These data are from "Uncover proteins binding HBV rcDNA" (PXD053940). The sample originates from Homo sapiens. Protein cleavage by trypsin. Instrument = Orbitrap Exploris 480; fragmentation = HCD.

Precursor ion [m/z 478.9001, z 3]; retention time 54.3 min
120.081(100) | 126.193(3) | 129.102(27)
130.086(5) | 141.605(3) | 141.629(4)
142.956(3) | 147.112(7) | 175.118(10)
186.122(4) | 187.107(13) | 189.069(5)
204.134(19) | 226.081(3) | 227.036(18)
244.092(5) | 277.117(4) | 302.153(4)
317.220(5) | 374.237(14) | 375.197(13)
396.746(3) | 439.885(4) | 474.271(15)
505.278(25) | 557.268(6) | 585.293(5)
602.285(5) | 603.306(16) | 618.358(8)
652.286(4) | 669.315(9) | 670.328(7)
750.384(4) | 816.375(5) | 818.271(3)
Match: ENLEQAFEVAER
Probability correct: 99%
Alternatives: none
Modifications: none
Theoretical neutral mass: 1433.6787 Da
Precursor error: -0.1 ppm
Explained intensity: 46%
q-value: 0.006
Protein's organism: Homo sapiens
Precursor neutral mass: 1433.678 Da
Order taken from the database: E1-N2, L3-A6, A10-E11
Peak annotations: 120.081 F immonium; 603.306 y(5); 474.271 y(4); 375.197 y(3); 175.118 y(1); 244.092 b(2); 585.293 y(5)-H2O; 302.153 y(5)^2; 750.384 y(6); 277.117 internal-FE; 226.081 b(2)-H2O
Another precursor seems to contribute: DVKPDNFLMGLGK, 3+, precursor 478.59. Ions: 147.112 y(1); 204.134 y(2); 374.237 y(4); 505.278 y(5); 618.358 y(6); 669.315 b(6)